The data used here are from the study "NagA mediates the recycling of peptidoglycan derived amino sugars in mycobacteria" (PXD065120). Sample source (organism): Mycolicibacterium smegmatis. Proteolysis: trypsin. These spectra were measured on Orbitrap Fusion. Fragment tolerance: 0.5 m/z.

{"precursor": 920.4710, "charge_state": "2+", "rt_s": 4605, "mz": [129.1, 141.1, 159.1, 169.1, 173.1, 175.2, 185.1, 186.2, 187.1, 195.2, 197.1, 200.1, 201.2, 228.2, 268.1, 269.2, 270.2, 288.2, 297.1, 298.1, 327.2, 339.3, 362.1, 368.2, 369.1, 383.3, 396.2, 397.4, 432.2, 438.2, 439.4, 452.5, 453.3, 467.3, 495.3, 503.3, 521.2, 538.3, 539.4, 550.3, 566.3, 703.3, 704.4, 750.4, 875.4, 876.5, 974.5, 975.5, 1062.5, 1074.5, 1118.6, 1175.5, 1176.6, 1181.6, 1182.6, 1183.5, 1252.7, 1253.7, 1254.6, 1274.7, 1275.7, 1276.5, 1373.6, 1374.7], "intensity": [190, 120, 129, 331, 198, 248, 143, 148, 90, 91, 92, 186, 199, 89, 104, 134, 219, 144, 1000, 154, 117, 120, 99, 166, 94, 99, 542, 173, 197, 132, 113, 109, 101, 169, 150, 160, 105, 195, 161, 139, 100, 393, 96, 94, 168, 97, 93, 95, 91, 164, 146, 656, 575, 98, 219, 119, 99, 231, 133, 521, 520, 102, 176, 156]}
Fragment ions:
ion	m/z
imm. W	159.1
y1	175.2
b3	268.1
b4	339.3
y3	432.2
b5	467.3
y4	503.3
a6	538.3
b6	566.3
y6	703.3
y8	875.4
y8 iso1	876.5
y9	974.5
y11	1118.6
y12	1175.5
y12 iso1	1176.6
y13	1274.7
y13 iso1	1275.7
y14	1373.6
y14 iso1	1374.7
Peptide candidates:
#1 GLPAQVVGGSVGDAEAAWR (0.99)
Mods: none
Error: -0.0 ppm
Intensity explained: 40%
Bond coverage: 12 of 18
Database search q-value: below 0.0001
Protein's organism: Mycolicibacterium smegmatis
Residues whose order the peaks leave open: G1-P3, G9-S10, G12-D13, A14-E15, A17-W18